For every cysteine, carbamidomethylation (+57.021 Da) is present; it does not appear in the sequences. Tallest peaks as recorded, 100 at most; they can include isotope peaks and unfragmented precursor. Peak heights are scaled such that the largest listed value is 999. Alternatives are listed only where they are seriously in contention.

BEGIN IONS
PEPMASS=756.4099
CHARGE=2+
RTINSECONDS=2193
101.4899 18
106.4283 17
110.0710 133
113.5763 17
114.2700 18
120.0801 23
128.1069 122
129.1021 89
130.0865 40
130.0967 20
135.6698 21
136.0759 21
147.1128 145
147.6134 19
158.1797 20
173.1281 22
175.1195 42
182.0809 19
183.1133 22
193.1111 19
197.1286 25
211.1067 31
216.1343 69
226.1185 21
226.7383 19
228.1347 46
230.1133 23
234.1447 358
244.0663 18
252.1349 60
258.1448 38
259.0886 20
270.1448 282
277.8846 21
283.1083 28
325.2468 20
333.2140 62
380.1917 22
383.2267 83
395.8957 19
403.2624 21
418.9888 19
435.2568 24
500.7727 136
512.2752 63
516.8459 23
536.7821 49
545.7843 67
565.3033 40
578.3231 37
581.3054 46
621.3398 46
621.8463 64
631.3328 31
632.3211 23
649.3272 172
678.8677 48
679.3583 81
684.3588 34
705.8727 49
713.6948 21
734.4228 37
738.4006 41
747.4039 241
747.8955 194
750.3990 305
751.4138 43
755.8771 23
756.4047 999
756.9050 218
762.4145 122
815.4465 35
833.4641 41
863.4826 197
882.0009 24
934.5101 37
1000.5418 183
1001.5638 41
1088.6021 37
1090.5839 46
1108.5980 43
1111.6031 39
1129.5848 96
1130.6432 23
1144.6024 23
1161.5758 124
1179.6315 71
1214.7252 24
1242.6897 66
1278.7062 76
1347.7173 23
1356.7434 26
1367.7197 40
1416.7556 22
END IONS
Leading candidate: [Acetyl]-LNLEHIATSSAVSK
Probability: 99%
Mods: acetylation on the N-terminus
Mass error: +4.0 ppm
Intensity explained: 78%
Taxon: Homo sapiens
Precursor neutral mass: 1510.805 Da
Order not shown by the fragments: S9-A11
Peaks accounted for:
imm. H: 110.0710
a1: 128.1069
y1-H2O: 129.1021
y1-NH3: 130.0865
y1: 147.1128
y2-H2O: 216.1343
internal-NL: 228.1347
y2: 234.1447
b2-H2O: 252.1349
internal-SAV: 258.1448
b2: 270.1448
y3: 333.2140
internal-LEH: 380.1917
b3: 383.2267
y10++: 500.7727
b4: 512.2752
b10-H2O++: 545.7843
y11++: 565.3033
y6: 578.3231
b11-H2O++: 581.3054
a5: 621.3398
y12++: 621.8463
b12-NH3++: 631.3328
b5: 649.3272
y13++: 678.8677
y7: 679.3583
a6: 734.4228
p-H2O++: 747.4039
p-NH3++: 747.8955
y8: 750.3990
p++: 756.4047
p++ 13C: 756.9050
b6: 762.4145
b7-H2O: 815.4465
b7: 833.4641
y9: 863.4826
b8: 934.5101
y10: 1000.5418
y11: 1129.5848
b11-H2O: 1161.5758
y12: 1242.6897
b13-H2O: 1347.7173

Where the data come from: This one is from Homo sapiens. Proteins were cut into peptides with trypsin. The data were collected using HCD fragmentation.